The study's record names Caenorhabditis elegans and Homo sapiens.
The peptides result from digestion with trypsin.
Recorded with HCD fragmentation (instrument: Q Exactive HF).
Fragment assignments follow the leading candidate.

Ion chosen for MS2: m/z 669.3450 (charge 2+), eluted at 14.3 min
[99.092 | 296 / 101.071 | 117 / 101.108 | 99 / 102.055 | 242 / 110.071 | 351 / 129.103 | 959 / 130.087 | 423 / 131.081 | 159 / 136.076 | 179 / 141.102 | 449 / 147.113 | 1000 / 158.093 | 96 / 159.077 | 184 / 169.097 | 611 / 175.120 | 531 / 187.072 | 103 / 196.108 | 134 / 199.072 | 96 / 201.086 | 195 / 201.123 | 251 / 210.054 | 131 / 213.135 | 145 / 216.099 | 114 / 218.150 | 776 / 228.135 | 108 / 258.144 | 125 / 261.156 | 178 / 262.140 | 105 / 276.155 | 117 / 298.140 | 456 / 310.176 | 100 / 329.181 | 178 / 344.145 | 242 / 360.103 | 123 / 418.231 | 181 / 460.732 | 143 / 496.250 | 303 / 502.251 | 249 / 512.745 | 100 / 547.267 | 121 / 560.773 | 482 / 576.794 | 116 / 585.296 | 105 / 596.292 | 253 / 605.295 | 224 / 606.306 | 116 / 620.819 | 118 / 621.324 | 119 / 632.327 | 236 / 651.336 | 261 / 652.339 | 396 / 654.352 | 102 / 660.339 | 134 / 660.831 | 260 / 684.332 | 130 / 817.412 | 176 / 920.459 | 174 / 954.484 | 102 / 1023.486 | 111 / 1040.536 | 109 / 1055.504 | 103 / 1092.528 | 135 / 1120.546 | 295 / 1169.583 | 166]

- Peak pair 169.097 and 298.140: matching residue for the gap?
  Peak-to-peak difference 129.043; matches glutamate (E), residue mass 129.043.

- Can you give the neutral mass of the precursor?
  Using (m/z − 1.00728) × 2, the mass is 1336.675 Da.

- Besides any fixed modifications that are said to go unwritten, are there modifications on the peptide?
  No modification to report.

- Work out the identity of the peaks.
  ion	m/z
y1	147.113
y2	218.150
y4	418.231
y5	547.267
y6	684.332
y10	1169.583
y10^2	585.296
y11^2	620.819
b2	169.097
b3	298.140
b6	654.352
b8	920.459
b8^2	460.732
b9^2	496.250
b10	1120.546
b10^2	560.773
b11^2	596.292
y1-H2O	129.103
y1-NH3	130.087
y2-NH3	201.123
y3-H2O	329.181
a2	141.102
parent-H2O^2	660.339
parent-NH3^2	660.831
int AE	201.086
imm K	101.108
imm E	102.055
imm H	110.071
y11^2 isotope	621.324

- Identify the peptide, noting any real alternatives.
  {"PAEISRHEAEAK": "99%"}